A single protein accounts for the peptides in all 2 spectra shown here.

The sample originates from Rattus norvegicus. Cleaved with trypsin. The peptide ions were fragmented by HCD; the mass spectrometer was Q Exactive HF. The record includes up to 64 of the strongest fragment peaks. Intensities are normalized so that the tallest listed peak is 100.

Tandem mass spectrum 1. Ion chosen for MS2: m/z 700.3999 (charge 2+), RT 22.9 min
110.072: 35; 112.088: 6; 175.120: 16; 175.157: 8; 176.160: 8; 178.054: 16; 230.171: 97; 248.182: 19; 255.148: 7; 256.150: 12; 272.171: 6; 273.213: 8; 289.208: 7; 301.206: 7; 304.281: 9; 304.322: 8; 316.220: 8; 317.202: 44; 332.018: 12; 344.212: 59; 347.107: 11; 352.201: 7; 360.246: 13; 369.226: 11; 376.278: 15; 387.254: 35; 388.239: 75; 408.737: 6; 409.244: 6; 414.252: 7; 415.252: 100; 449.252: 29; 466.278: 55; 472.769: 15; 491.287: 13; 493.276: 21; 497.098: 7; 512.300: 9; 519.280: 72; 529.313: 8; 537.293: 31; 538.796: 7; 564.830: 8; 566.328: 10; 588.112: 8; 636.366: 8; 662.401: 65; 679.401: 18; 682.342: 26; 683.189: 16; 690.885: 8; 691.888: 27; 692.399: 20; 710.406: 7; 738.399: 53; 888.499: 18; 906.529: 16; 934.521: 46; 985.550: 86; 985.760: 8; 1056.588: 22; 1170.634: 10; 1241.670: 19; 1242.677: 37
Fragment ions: 175.120 (y1 +R); 272.171 (y2 +P); 369.226 (y3 +P); 466.278 (y4 +P); 662.401 (y6 +PV); 888.499 (y8 +PE); 985.550 (y9 +P); 493.276 (y9 2+); 1056.588 (y10 +A); 344.212 (b1 +[TMT6plex]-N); 415.252 (b2 +A); 512.300 (b3 +P); 738.399 (b5 +PE); 934.521 (b7 +PV); 255.148 (y2-NH3); 352.201 (y3-NH3); 449.252 (y4-NH3); 316.220 (a1); 387.254 (a2); 710.406 (a5); 906.529 (a7); 691.888 (prec-NH3 2+); 112.088 (Imm-R-NH3); 230.171 (tag ion)
ID: [TMT6plex]-NAPPEPVPPPR
ID confidence: almost certain, 99%

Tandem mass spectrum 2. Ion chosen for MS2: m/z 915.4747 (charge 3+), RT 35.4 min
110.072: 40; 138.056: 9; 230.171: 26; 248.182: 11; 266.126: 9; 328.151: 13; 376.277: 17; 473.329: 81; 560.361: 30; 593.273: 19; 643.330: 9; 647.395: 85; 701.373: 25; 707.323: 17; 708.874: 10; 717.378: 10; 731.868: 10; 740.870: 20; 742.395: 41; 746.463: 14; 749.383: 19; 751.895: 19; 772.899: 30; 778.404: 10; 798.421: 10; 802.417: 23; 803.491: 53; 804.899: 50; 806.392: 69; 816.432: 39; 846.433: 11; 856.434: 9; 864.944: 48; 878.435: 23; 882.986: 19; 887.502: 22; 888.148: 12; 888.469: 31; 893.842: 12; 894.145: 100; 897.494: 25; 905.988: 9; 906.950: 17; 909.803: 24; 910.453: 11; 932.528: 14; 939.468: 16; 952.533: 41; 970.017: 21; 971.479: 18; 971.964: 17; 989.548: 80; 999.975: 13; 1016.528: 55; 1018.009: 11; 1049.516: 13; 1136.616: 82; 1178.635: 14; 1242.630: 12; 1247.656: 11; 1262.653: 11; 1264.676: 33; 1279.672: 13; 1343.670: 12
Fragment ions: 376.277 (y1 +K[TMT6plex]); 473.329 (y2 +P); 560.361 (y3 +S); 647.395 (y4 +S); 746.463 (y5 +V); 803.491 (y6 +G); 932.528 (y7 +E); 989.548 (y8 +G); 1136.616 (y9 +F); 1264.676 (y10 +Q); 701.373 (y11 2+ +H); 751.895 (y12 2+ +T); 864.944 (y14 2+ +PE); 970.017 (y16 2+ +PL); 707.323 (b4); 806.392 (b5 +V); 1016.528 (b7 +PL); 1242.630 (b9 +PE); 1343.670 (b10 +T); 740.870 (b11 2+ +H); 804.899 (b12 2+ +Q); 878.435 (b13 2+ +F); 906.950 (b14 2+ +G); 999.975 (b16 2+ +EG); 1049.516 (b17 2+ +V); 1247.656 (y10-NH3); 856.434 (y14-NH3 2+); 643.330 (b4-CH4SO); 742.395 (b5-CH4SO); 952.533 (b7-CH4SO); 1178.635 (b9-CH4SO); 1279.672 (b10-CH4SO); 731.868 (b11-H2O 2+); 778.404 (a5); 894.145 (prec-CH4SO 3+); 909.803 (prec-NH3 3+); 266.126 (internal HQ); 328.151 (internal PET); 593.273 (internal PETHQ); 110.072 (Imm-H); 230.171 (tag ion)
ID: [TMT6plex]-M[Oxidation]SENVPLPETHQFGEGVSSPK[TMT6plex]
ID confidence: almost certain, 99%

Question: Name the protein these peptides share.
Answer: Neurosecretory protein VGF (Vgf, P20156).

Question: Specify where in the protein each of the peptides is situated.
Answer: MSENVPLPETHQFGEGVSSPK (238-258), NAPPEPVPPPR (489-499).

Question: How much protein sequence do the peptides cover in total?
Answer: Coverage: 32 of 617 residues, 5%.